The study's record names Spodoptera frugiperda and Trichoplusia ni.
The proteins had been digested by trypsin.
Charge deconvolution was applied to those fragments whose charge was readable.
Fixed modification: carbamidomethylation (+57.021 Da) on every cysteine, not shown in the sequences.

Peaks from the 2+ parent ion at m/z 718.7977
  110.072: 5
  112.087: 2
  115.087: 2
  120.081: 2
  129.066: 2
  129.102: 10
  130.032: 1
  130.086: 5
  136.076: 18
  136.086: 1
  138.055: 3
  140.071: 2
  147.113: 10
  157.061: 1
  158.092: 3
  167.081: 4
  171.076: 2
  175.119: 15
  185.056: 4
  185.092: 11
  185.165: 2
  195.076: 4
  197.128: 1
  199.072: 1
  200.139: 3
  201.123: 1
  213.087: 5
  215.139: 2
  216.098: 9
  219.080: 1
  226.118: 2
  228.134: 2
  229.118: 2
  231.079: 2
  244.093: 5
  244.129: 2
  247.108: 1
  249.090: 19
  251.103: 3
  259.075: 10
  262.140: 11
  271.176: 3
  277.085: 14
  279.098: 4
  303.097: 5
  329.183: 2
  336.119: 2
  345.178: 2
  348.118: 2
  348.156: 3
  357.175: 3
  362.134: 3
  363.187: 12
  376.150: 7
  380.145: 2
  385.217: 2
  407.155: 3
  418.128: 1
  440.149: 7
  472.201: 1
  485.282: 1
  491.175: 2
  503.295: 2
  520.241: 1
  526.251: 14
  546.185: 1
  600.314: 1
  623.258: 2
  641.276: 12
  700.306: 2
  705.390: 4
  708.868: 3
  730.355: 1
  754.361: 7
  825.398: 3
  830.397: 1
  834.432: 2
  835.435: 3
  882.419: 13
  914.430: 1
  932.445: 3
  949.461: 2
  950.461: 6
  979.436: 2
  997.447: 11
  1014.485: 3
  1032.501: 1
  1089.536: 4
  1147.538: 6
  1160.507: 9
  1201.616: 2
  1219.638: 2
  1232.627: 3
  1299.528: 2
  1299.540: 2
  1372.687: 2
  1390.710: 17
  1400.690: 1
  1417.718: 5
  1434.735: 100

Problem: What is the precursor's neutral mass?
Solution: By the relation M = (m/z − 1.00728) × 2, M is 1435.581 Da.

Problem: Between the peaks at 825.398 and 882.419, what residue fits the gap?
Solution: The peaks are 57.021 apart, matching glycine (G) with residue mass 57.021.

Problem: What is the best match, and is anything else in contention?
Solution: M[Oxidation]EYDGAIDYTDK, almost certain

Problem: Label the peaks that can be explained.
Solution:
249.090 → a2
136.076 → Imm-Y
526.251 → y4
277.085 → b2
882.419 → y8
641.276 → y5
363.187 → y3
262.140 → y2
997.447 → y9
147.113 → y1
259.075 → b2-H2O
129.102 → y1-H2O
1160.507 → y10
440.149 → b3
754.361 → y6
376.150 → b3-CH4SO
213.087 → b2-CH4SO
130.086 → y1-NH3
244.093 → internal-DGA
825.398 → y7
407.155 → internal-YDGA
362.134 → internal-DYT-H2O
357.175 → internal-DGAI
336.119 → internal-YDG
380.145 → internal-DYT
244.129 → y2-H2O
979.436 → y9-H2O
345.178 → y3-H2O
491.175 → b4-CH4SO

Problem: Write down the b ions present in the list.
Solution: b2 and b3.

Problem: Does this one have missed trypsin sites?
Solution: Zero.

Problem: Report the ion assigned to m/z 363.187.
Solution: At m/z 363.187: y3, corresponding to the last 3 residues (TDK), charge 1+.